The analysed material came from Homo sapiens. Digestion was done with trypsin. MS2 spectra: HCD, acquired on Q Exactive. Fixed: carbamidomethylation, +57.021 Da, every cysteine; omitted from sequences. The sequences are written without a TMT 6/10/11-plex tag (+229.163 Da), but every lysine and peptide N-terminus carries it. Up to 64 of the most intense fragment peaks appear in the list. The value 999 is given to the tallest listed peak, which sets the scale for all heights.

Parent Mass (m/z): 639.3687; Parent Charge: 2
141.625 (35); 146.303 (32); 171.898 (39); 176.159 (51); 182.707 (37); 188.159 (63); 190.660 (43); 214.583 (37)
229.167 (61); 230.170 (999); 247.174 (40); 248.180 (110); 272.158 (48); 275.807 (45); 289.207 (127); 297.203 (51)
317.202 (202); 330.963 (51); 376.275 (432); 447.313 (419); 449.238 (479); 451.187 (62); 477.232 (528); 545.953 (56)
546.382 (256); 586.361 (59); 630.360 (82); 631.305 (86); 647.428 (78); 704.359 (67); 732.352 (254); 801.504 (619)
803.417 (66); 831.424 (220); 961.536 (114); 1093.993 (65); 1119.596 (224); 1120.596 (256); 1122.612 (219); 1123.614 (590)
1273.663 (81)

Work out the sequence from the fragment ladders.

At charge 2+, a precursor m/z of 639.3687 gives a neutral mass of 1276.723 Da.

y ions, from the C-terminus, starting at water plus a proton (19.018):
y1 376.275: +357.257 = K(+229.16)
y2 447.313: +71.038 = A
y3 546.382: +99.069 = V
y4 647.428: +101.046 = T
y6 801.504: +154.076 = a gap that may be G + P (this step gives no order)
y7 961.536: +160.032 = C(+57.02)
Interval from the last y ion to the full peptide (MH+): 316.19 = S with the terminal +229.16

Here is the b series, read from the N-terminus and starting from a proton (1.007):
b1 317.202: +316.195 = S with the terminal +229.16
b2 477.232: +160.030 = C(+57.02)
b4 631.305: +154.073 = a gap that may be G + P (this step gives no order)
b5 732.352: +101.047 = T
b6 831.424: +99.072 = V
From the last b ion to the whole peptide (MH+, less water): 428.30 = a gap that may be A + K(+229.16) (this step gives no order)

So far the sequence reads SC(154.073 Da)TVAK, with masses in place of the unread parts.

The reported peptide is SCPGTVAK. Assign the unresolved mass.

154.073: PG, 154.074 by calculation
The peptide's calculated mass is 1276.722 Da.

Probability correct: 99%
Annotation: {"230.170": "whole tag", "801.504": "y6", "477.232": "b2", "449.238": "a2", "376.275": "y1", "447.313": "y2", "546.382": "y3", "732.352": "b5", "831.424": "b6", "317.202": "b1", "289.207": "a1", "961.536": "y7", "631.305": "b4", "630.360": "p-H2O++", "647.428": "y4", "704.359": "a5", "272.158": "int(TVA)"}